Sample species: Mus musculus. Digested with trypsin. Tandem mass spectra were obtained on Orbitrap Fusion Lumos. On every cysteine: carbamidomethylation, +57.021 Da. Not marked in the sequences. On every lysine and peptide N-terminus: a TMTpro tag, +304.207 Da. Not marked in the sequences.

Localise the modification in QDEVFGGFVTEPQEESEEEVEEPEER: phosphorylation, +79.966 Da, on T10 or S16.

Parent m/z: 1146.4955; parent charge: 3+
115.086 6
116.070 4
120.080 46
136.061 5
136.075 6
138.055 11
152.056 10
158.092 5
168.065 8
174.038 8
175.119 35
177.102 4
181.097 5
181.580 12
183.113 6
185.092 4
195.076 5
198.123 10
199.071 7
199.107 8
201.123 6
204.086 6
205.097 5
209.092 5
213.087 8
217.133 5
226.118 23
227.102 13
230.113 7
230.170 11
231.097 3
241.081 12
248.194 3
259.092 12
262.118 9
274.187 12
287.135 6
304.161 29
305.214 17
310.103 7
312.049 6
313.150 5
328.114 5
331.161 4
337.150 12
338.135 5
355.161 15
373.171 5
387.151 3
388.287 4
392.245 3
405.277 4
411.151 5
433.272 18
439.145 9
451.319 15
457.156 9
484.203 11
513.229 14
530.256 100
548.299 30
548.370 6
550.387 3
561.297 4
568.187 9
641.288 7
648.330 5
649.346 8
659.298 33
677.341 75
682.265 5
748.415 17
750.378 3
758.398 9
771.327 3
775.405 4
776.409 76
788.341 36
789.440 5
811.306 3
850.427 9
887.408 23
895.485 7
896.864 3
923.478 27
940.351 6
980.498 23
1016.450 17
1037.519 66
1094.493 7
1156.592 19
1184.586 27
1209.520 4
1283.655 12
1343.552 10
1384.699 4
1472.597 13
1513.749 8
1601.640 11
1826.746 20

QDEVFGGFVTEPQEES[Phospho]EEEVEEPEER, with S16 as the site. Fits S16, not T10: b10 at 1384.699 and b11 at 1513.749.

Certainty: 99%
Annotation:
y1 175.119
y2 304.161
y4 530.256
y5 659.298
y6 788.341
y7 887.408
y8 1016.450
b1 433.272
b2 548.299
b3 677.341
b4 776.409
b5 923.478
b6 980.498
b7 1037.519
b8 1184.586
b9 1283.655
b10 1384.699
b11 1513.749
y1-NH3 158.092
y2-NH3 287.135
y4-NH3 513.229
y5-H2O 641.288
y11-H3PO4 1343.552
y12-H3PO4 1472.597
y13-H3PO4 1601.640
y15-H3PO4 1826.746
b4-H2O 758.398
a1 405.277
a3 649.346
a4 748.415
a5 895.485
a8 1156.592
internal FG-CO 177.102
internal VT-H2O 183.113
internal PQ-CO 198.123
internal EP-CO 199.107
internal VT 201.123
internal FG 205.097
internal EP-H2O 209.092
internal TE-H2O 213.087
internal PQ 226.118
internal EP 227.102
internal TE 231.097
internal EE-H2O 241.081
internal EE 259.092
internal FGG 262.118
internal EPQ-H2O 337.150
internal EPQ 355.161
internal QEE 387.151
internal EPQE 484.203
imm(F) 120.080
cleaved tag 305.214